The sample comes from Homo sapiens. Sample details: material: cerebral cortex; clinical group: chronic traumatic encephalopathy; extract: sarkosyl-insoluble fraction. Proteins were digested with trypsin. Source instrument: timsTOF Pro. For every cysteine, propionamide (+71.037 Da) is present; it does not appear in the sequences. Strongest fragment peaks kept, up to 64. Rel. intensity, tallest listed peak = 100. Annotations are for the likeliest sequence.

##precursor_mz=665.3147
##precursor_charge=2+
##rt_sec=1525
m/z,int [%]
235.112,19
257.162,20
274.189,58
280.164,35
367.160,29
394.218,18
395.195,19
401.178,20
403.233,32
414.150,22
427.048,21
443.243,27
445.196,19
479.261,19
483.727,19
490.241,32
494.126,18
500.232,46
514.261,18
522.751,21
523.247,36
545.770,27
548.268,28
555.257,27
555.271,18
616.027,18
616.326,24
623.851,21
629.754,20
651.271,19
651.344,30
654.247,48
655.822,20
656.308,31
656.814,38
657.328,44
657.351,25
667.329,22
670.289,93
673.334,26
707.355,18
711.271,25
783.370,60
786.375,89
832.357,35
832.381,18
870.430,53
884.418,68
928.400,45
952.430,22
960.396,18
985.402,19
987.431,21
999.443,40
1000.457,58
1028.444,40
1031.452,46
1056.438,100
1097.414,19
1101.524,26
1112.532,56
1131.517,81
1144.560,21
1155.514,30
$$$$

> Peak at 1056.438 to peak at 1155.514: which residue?
The separation is 99.076, consistent with valine (V) at residue mass 99.068.

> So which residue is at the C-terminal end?
Arginine (R)

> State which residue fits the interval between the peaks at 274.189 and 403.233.
Here the gap is 129.044, a match for glutamate (E) with its residue mass of 129.043.

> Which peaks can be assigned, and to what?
[(257.16, "y(2)-NH3"), (274.19, "y(2)"), (401.18, "int. ERD"), (403.23, "y(3)"), (414.15, "b(3)"), (514.26, "int. IERD"), (545.77, "y(8)++"), (656.31, "prec-H2O++"), (656.81, "prec-NH3++"), (657.33, "y(5)-NH3"), (786.38, "y(6)-NH3"), (1056.44, "b(8)"), (1155.51, "b(9)")]

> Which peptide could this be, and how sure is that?
  [Gln->pyro-Glu]-QQCIERDEVR (0.98)

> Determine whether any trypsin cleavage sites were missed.
Cleavage did not occur after R6; the total is 1.

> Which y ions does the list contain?
y2, y3 and y8.